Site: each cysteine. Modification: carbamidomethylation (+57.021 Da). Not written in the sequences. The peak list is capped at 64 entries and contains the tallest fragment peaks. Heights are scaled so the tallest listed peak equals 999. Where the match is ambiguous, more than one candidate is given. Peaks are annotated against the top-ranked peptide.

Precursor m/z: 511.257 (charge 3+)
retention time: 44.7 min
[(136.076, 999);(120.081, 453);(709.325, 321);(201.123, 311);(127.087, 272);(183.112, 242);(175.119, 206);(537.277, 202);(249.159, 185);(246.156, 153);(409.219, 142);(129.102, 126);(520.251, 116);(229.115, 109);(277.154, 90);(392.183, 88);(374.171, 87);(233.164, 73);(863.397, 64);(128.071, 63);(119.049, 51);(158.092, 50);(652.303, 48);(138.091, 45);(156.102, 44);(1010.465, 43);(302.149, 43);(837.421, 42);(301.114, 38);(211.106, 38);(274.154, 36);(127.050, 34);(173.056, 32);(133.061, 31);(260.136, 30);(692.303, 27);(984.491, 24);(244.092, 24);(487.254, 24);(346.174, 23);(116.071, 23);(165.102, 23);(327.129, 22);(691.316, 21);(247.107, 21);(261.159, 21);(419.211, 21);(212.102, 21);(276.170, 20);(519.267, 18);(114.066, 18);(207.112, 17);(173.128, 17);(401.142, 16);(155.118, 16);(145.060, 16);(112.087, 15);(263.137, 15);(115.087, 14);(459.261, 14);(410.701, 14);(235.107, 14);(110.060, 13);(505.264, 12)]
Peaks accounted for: none
Putative peptide: no confident match

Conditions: Proteolysis was carried out with trypsin. The peptide ions were fragmented by HCD.